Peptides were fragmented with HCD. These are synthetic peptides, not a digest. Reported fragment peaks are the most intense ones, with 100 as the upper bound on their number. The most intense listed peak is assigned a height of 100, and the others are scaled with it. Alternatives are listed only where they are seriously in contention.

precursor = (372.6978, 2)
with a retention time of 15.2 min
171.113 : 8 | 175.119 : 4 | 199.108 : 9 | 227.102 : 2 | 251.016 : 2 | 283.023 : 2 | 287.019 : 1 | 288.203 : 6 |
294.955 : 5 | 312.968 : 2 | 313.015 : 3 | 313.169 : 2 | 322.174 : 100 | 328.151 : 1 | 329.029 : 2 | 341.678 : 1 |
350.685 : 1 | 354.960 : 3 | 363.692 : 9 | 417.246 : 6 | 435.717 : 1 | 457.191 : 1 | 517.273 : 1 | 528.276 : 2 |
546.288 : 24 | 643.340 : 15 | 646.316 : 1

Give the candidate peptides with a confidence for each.
TPEEIR
Match probability: 98%
Lower-ranked matches: none

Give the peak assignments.
322.174: y5 2+; 546.288: y4; 643.340: y5; 363.692: precursor-H2O 2+; 199.108: b2; 171.113: a2; 417.246: y3; 288.203: y2; 175.119: y1; 313.169: y5-H2O 2+; 227.102: PE internal; 528.276: y4-H2O; 457.191: b4; 328.151: b3